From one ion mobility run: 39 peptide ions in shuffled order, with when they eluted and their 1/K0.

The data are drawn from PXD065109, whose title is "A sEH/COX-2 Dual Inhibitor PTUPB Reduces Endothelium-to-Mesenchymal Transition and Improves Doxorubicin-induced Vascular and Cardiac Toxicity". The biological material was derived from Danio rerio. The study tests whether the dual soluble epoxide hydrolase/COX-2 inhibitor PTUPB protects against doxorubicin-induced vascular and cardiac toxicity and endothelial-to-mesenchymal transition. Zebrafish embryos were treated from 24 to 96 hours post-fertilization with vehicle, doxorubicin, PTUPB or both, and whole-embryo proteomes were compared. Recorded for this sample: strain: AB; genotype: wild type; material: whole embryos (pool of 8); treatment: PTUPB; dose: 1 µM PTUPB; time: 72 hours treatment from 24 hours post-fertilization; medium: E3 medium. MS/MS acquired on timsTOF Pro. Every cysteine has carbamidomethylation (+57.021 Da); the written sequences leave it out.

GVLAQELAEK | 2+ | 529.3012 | 32.1 min | 0.827
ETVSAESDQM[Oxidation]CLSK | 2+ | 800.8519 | 22.8 min | 1.006
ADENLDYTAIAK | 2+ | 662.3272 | 47.7 min | 0.916
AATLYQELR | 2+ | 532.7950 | 33.9 min | 0.844
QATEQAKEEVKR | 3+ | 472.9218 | 16.8 min | 0.745
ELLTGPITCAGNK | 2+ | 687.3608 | 56.2 min | 0.939
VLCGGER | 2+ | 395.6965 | 17.0 min | 0.722
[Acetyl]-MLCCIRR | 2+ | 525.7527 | 58.3 min | 0.833
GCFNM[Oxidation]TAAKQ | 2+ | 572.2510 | 19.8 min | 0.848
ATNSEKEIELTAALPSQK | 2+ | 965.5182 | 63.3 min | 1.169
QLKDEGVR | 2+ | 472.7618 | 17.3 min | 0.811
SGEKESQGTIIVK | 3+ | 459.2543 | 23.2 min | 0.708
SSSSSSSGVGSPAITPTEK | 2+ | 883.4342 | 26.3 min | 1.031
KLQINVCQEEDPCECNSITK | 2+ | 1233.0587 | 61.7 min | 1.211
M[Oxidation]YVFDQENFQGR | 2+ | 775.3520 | 53.2 min | 0.986
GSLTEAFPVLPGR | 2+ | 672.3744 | 67.0 min | 0.934
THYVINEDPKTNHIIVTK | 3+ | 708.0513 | 68.4 min | 0.884
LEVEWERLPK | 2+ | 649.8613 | 68.0 min | 0.919
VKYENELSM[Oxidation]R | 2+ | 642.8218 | 23.4 min | 0.914
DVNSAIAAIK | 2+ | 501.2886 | 50.9 min | 0.824
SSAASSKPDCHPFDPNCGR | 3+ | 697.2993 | 22.9 min | 0.902
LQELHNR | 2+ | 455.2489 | 17.6 min | 0.798
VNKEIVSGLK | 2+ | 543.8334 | 25.8 min | 0.855
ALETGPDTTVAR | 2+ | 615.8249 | 25.3 min | 0.889
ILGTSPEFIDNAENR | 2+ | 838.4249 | 57.4 min | 1.027
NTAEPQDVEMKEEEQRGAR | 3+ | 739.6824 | 23.0 min | 0.913
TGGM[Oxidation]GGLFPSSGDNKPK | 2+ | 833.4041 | 27.0 min | 1.054
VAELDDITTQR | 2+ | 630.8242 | 48.9 min | 0.901
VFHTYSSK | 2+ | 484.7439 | 19.4 min | 0.807
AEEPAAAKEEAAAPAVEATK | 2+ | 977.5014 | 56.6 min | 1.121
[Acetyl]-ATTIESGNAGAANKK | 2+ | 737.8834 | 22.9 min | 1.008
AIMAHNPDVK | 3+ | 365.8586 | 22.1 min | 0.695
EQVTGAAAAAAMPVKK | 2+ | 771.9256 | 58.1 min | 1.087
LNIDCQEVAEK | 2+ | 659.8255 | 43.7 min | 0.906
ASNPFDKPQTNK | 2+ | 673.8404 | 22.2 min | 0.950
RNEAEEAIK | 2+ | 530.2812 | 18.6 min | 0.817
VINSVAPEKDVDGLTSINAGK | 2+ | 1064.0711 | 62.7 min | 1.224
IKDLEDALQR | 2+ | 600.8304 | 64.6 min | 0.901
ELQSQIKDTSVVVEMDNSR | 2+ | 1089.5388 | 62.3 min | 1.205